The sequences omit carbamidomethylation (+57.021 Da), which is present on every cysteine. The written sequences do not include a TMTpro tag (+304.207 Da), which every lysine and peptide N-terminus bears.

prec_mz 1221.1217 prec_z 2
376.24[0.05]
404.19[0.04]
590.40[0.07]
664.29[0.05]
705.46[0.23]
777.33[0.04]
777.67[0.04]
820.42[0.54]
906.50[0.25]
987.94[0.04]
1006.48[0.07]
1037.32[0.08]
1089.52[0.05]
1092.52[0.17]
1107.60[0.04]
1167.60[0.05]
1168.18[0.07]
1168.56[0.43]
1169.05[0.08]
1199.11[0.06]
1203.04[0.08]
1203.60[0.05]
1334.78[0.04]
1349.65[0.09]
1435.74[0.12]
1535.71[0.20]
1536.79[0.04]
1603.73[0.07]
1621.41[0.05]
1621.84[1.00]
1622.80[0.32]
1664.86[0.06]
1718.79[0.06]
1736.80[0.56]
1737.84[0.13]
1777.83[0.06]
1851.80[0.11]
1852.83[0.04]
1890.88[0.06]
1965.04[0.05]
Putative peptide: ATLDN[+0.9840]GETLEADEILFATGR (confidence 99%)
Mods: deamidation on N5
Chemical formula: C99[13C]7H170N24[15N]2O39
Theoretical neutral mass: 2440.2294 Da
Precursor mass error: -0.2 ppm
Cleavages seen: 13 of 19
From protein: PF00070 family, FAD-dependent NAD(P)-disulfide oxidoreductase (KY5_7475, A0A291QM00)
Residues: 252-271
Precursor neutral mass: 2440.229 Da
Residues the ladder does not order: G6-E7, L9-E10, A11-D12, A17-R20
Explained peaks:
ion	m/z
y4	404.19
y6	664.29
y7	777.33
y8	906.50
y10	1092.52
y12	1334.78
y13	1435.74
y15	1621.84
y16	1736.80
y17	1851.80
y18	1965.04
b1	376.24
b3	590.40
b4	705.46
b5	820.42
b7	1006.48
b8	1107.60
b10	1349.65
b12	1535.71
b13	1664.86
b14	1777.83
b15	1890.88
y15-H2O	1603.73
y16-H2O	1718.79
b8-H2O	1089.52
b12 M+1	1536.79
y15 M+1	1622.80
y16 M+1	1737.84
y17 M+1	1852.83

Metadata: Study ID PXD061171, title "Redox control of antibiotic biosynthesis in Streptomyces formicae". Organism(s): Streptomyces formicae. Recorded for this sample: material: whole-cell biomass; medium: SFM agar; time: 5 days growth. Proteins were subjected to digestion with trypsin. Fragmentation was carried out by CID, with Orbitrap Eclipse as the instrument. The fragment scans are low resolution (about ±0.5 m/z).